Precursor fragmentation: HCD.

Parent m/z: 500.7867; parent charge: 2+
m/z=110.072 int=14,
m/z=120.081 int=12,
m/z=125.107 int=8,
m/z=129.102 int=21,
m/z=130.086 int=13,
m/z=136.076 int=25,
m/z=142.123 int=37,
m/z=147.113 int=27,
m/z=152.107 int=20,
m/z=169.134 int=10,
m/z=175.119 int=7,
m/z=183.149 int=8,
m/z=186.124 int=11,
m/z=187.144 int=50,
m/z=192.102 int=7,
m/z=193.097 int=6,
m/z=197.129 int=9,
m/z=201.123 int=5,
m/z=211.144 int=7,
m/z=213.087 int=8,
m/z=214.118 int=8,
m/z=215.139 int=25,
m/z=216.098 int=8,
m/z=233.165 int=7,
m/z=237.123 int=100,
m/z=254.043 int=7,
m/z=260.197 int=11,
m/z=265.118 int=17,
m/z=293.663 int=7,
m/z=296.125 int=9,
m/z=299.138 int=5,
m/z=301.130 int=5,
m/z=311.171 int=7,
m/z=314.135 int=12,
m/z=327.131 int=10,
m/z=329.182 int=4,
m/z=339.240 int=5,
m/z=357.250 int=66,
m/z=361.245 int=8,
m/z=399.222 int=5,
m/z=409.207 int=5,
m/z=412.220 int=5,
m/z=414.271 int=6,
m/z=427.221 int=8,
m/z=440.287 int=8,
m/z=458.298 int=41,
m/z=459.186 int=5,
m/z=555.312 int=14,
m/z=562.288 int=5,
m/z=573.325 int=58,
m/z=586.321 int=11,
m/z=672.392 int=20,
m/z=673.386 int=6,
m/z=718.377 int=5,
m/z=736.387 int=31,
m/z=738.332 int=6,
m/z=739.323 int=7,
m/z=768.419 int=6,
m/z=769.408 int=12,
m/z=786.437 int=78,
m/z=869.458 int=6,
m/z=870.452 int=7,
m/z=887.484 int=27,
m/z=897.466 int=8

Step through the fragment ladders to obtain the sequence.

Precursor m/z 500.7867, charge 2+, neutral mass 999.559 Da.

y ions: C-terminus first, starting mass water plus a proton (19.018):
y1 147.113: +128.095 = K
y2 260.197: +113.084 = L/I
y3 357.250: +97.053 = P
y4 458.298: +101.048 = T
y5 573.325: +115.027 = D
y6 672.392: +99.067 = V
y7 786.437: +114.045 = N
y8 887.484: +101.047 = T
Step from the final y ion to the whole peptide (MH+): 113.08 = L/I

b ladder, read from the N-terminal end, beginning with a proton (1.007):
b2 215.139: +214.132 = tentatively L/I + T, order unknown
b3 329.182: +114.043 = N

matched_peptide = LTNVDTPLK; calculated_mass = 999.560 Da. Caveat: nothing in these steps tells L from I.

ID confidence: 99%
Identified fragments: 129.10 (y1-H2O), 130.09 (y1-NH3), 147.11 (y1), 183.15 (internal-PL-CO), 186.12 (internal-NV-CO), 187.14 (a2), 197.13 (b2-H2O), 211.14 (internal-PL), 214.12 (internal-NV), 215.14 (b2), 216.10 (internal-TN), 260.20 (y2), 296.13 (internal-DTP-H2O), 311.17 (b3-H2O), 314.14 (internal-DTP), 329.18 (b3), 339.24 (y3-H2O), 357.25 (y3), 427.22 (internal-DTPL), 440.29 (y4-H2O), 458.30 (y4), 555.31 (y5-H2O), 573.33 (y5), 672.39 (y6), 768.42 (y7-H2O), 769.41 (y7-NH3), 786.44 (y7), 870.45 (y8-NH3), 887.48 (y8)